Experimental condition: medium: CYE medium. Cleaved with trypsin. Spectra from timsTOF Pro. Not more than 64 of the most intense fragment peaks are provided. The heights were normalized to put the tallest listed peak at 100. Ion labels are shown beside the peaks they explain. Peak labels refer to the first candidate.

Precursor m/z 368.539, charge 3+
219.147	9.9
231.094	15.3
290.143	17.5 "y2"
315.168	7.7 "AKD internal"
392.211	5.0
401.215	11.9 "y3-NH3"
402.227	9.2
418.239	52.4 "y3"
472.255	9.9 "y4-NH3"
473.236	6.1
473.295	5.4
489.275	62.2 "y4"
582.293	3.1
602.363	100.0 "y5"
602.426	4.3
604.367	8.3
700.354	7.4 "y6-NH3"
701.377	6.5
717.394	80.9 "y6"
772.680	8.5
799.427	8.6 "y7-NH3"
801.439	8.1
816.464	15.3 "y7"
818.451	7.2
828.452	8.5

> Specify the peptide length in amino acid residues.
Its length is 10 residues.

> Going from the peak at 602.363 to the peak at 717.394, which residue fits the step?
Difference 115.031, in line with aspartate (D) (residue mass 115.027).

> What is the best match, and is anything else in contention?
STVVDIAKDR, 0.99

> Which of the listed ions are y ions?
y2, y3, y4, y5, y6 and y7.

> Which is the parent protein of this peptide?
TonB-dependent receptor (BKM63_04855, A0A1J7BY14), residues 113 to 122 (other genes whose proteins hold it: 1).